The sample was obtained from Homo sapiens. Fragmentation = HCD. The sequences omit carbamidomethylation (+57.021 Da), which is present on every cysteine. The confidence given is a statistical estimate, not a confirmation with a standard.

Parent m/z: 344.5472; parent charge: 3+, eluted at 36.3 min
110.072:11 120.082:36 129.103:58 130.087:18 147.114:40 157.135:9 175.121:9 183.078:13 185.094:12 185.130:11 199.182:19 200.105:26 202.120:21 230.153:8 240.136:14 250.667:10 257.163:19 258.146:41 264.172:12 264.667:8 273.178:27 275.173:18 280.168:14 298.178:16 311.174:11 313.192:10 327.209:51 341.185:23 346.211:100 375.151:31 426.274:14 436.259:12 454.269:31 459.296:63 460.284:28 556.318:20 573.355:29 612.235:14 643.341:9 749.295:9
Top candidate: FKPSLLAQK
Assignment confidence: secure, 99%
Mods: none
Error: +2.2 ppm
Bonds covered: 4 of 8
Fragment annotation: y1 at 147.11, y2 at 275.17, y3 at 346.21, y4 at 459.30, y4++ at 230.15, y1-H2O at 129.10, y1-NH3 at 130.09, y2-H2O at 257.16, y2-NH3 at 258.15, b5-NH3 at 556.32, internal-PSL-H2O at 280.17, internal-PSL at 298.18, internal-KPS at 313.19, internal-KPSL at 426.27, F immonium at 120.08